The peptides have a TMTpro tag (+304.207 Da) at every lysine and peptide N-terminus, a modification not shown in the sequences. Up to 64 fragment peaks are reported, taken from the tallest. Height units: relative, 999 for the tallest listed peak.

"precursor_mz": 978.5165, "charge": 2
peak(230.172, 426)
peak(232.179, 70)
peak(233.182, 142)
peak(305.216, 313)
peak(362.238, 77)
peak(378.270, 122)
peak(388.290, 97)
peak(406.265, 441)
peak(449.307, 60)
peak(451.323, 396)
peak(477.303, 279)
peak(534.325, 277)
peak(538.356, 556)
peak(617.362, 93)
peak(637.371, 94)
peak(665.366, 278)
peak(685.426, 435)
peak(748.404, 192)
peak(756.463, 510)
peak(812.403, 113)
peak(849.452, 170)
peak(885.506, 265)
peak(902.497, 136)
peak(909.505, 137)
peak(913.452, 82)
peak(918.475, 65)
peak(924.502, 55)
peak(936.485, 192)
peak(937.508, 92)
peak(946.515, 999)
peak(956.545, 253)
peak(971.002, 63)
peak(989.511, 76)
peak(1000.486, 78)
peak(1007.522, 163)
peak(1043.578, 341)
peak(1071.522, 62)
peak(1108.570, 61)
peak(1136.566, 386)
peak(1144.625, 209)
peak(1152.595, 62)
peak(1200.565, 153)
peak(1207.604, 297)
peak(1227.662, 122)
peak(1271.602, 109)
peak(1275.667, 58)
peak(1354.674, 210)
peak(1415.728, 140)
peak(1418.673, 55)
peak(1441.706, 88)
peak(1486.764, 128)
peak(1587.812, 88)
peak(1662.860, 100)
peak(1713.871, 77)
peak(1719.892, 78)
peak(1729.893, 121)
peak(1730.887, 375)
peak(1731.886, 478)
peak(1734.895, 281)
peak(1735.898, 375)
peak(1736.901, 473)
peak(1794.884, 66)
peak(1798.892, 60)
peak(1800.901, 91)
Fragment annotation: {"451.323": "y1 +K", "538.356": "y2 +S", "685.426": "y3 +F", "756.463": "y4 +A", "885.506": "y5 +E", "956.545": "y6 +A", "1043.578": "y7 +S", "1144.625": "y8 +T", "406.265": "b1 +T", "477.303": "b2 +A", "534.325": "b3 +G", "665.366": "b4 +M", "812.403": "b5 +M[Oxidation]", "913.452": "b6 +T", "1000.486": "b7 +S", "1071.522": "b8 +A", "1200.565": "b9 +E", "1271.602": "b10 +A", "1418.673": "b11 +F", "1227.662": "y9-CH4SO", "1415.728": "y11-CH4SO", "1486.764": "y12-CH4SO", "748.404": "b5-CH4SO", "849.452": "b6-CH4SO", "936.485": "b7-CH4SO", "1007.522": "b8-CH4SO", "1136.566": "b9-CH4SO", "1207.604": "b10-CH4SO", "1354.674": "b11-CH4SO", "1441.706": "b12-CH4SO", "378.270": "a1", "449.307": "a2", "637.371": "a4", "946.515": "precursor-CH4SO++", "305.216": "tag ion"}
Peptide candidates:
#1 TAGMM[Oxidation]TSAEAFSK (80%)
#2 TAGM[Oxidation]MTSAEAFSK (15%)
Neutral mass: 1955.018 Da

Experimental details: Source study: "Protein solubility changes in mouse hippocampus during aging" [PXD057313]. Sample: Mus musculus. Sample conditions: run type: fraction series; material: hippocampus; fraction: 6. The proteins had been digested by trypsin. These are HCD spectra acquired on Orbitrap Exploris 480.